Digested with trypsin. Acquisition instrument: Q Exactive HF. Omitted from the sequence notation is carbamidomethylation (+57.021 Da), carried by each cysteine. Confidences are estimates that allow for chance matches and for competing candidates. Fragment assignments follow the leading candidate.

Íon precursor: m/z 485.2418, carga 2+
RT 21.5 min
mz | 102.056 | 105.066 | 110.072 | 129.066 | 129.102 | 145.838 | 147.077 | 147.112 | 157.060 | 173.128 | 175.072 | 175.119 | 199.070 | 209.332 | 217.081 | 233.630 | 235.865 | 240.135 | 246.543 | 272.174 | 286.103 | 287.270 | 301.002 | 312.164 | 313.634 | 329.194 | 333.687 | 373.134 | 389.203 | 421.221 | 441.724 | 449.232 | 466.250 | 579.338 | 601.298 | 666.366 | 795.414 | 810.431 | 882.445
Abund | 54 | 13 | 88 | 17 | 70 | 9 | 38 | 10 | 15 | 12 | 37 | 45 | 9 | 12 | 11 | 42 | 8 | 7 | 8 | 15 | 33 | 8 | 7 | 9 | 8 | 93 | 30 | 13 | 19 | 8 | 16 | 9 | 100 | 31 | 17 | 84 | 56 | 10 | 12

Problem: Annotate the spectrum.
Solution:
* 175.119 = y1 +R
* 272.174 = y2 +P
* 329.194 = y3 +G
* 466.250 = y4 +H
* 233.630 = y4++
* 579.338 = y5 +L
* 666.366 = y6 +S
* 333.687 = y6++
* 795.414 = y7 +E
* 882.445 = y8 +S
* 441.724 = y8++
* 175.072 = b2 +SS
* 312.164 = y3-NH3
* 449.232 = y4-NH3
* 389.203 = y7-H2O++
* 157.060 = b2-H2O
* 286.103 = b3-H2O
* 373.134 = b4-H2O
* 147.077 = a2
* 199.070 = int SE-H2O
* 217.081 = int SE
* 102.056 = imm(E)
* 110.072 = imm(H)

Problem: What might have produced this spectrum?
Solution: {"SSESLHGPR": 0.99}

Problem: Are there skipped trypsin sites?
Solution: Count: 0.